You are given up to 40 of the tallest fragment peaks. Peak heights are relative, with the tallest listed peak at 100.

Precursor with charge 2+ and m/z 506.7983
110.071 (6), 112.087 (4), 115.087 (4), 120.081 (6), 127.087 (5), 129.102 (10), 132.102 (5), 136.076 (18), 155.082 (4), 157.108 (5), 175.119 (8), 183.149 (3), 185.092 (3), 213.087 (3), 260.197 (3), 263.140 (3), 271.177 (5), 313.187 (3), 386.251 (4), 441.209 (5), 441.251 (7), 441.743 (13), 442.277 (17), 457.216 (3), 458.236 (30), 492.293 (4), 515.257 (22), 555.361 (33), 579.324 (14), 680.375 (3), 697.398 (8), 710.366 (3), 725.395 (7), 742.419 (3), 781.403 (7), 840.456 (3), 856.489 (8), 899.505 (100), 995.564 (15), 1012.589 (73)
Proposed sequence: RSVDGPIRL - almost certain, 99%
PTMs: none
Chemical formula: C43H77N15O13
Mass error: -0.5 ppm
Explained intensity: 43%
Species: Homo sapiens
Neutral mass: 1011.582 Da
Order taken from the database: S2-D4, P6-I7
What each peak is: imm(R-NH3) = 112.087; y1 = 132.102; y2-NH3 = 271.177; b4-NH3 = 441.209; b8^2 = 441.251; b4 = 458.236; b5 = 515.257; y5 = 555.361; a7 = 697.398; b7 = 725.395; y8 = 856.489; precursor = 1012.589

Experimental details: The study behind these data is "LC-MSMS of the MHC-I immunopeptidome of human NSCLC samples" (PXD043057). The biological material was derived from Homo sapiens. Conditions of this sample: material: lung tumor tissue; clinical group: non-small cell lung carcinoma; extract: MHC class I immunoprecipitation (W6/32), eluted peptides. The spectra come from peptides that were not subjected to protease digestion. Data acquired on orbitrap.